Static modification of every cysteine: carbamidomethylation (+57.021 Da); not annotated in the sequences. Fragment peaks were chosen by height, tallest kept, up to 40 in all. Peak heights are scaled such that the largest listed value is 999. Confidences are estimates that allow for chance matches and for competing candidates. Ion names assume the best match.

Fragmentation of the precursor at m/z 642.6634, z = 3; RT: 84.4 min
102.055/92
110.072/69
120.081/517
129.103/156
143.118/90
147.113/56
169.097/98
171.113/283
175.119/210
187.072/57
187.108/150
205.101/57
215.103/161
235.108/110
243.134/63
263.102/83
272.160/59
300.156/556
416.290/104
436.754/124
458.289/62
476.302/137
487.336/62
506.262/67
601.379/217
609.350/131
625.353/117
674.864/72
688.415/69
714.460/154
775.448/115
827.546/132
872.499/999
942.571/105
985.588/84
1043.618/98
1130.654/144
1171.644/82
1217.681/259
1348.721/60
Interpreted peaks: {"175.119": "y1", "487.336": "y4", "601.379": "y5", "714.460": "y6", "827.546": "y7", "942.571": "y8", "1043.618": "y9", "1130.654": "y10", "1217.681": "y11", "609.350": "y11^2", "1348.721": "y12", "674.864": "y12^2", "215.103": "b2", "187.108": "a2", "235.108": "int. DF-28", "263.102": "int. DF", "120.081": "Imm-F"}
Best hit: VDFNTMSSTDLLNALKR at M+1
Confidence in the match: likely, 75%
Lower-ranked matches: VDFN[+0.9840]TMSSTDLLNALKR (long shot, 10%)
The extra dalton could be deamidation or an isotope peak.

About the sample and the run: Taxonomy: Homo sapiens. Recorded for this sample: material: liver tissue; method: LC-MS/MS, Q Exactive HF. Protein digestion was performed with trypsin. Tandem mass spectra were obtained by HCD.